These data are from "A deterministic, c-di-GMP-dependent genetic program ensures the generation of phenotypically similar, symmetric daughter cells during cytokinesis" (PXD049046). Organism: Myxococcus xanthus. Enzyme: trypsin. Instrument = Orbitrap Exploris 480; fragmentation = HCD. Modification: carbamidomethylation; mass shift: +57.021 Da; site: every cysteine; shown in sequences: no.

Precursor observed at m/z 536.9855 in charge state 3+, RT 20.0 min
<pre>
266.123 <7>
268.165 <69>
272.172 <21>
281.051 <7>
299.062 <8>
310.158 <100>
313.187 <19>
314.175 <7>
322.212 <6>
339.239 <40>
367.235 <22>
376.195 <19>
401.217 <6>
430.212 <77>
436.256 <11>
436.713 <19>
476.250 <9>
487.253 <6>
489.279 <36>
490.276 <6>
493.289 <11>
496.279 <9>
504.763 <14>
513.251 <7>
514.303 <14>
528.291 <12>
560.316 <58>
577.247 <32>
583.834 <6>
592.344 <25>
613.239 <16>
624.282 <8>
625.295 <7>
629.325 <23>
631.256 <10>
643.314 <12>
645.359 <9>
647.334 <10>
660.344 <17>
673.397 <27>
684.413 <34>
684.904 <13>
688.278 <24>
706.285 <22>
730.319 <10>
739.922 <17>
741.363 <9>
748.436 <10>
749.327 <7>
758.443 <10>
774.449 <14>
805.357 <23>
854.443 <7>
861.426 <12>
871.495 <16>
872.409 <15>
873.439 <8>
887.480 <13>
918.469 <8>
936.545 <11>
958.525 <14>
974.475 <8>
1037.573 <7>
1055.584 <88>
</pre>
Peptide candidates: {"LQAIKPSPTLALNSR": "near certain"}
Mods: none
Molecular formula: C71H125N21O21
Precursor error: -0.8 ppm
Intensity explained: 39%
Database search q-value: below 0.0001
Residues whose order the peaks leave open: N13-R15
Matched peaks: b3 = 313.187, int(IKP) = 339.239, y3 = 376.195, y8 2+ = 436.256, y4 = 489.279, int(PSPTL) = 496.279, y10 2+ = 528.291, y5 = 560.316, y11-NH3 2+ = 583.834, y11 2+ = 592.344, y6 = 673.397, y13 2+ = 684.413, y14-NH3 2+ = 739.922, y14 2+ = 748.436, y7 = 774.449, y8 = 871.495, b9 = 936.545, y9 = 958.525, y10-H2O = 1037.573, y10 = 1055.584